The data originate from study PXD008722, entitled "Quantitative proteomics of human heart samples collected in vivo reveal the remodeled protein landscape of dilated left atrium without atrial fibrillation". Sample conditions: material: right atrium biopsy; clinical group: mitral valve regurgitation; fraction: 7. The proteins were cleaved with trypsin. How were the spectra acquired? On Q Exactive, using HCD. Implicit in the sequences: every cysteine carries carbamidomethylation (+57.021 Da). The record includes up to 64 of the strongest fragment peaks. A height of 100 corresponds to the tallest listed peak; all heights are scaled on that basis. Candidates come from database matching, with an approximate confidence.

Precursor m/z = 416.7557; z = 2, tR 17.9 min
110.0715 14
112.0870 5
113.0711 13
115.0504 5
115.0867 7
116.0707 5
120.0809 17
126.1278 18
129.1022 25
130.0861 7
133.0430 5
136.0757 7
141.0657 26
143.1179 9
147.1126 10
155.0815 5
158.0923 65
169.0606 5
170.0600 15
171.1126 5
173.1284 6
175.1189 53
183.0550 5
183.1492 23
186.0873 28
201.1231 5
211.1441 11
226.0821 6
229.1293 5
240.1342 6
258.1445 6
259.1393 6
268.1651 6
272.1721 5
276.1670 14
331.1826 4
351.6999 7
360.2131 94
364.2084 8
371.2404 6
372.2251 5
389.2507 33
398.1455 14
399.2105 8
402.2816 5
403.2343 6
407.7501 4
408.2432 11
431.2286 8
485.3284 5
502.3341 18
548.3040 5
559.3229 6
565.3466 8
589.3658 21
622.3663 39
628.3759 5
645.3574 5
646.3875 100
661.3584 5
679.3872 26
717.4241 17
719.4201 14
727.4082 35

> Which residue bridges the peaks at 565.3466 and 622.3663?
The step is 57.0197; glycine (G) has residue mass 57.0215 and matches it.

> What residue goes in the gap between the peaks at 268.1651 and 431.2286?
The gap comes to 163.0635. The residue that fits is tyrosine (Y), residue mass 163.0633.

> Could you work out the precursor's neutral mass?
Take the m/z, subtract 1.00728, multiply what remains by 2, and you get 831.497 Da.

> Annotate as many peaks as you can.
* 175.12 = y1
* 402.28 = y3
* 565.35 = y4
* 622.37 = y5
* 719.42 = y6
* 360.21 = y6^2
* 211.14 = b2
* 268.17 = b3
* 431.23 = b4
* 559.32 = b5
* 158.09 = y1-NH3
* 351.70 = y6-NH3^2
* 183.15 = a2
* 403.23 = a4
* 407.75 = prec-H2O^2
* 408.24 = prec-NH3^2
* 112.09 = imm(R-NH3)
* 136.08 = imm(Y)

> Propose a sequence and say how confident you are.
LPGYKVR
Posterior probability: 99%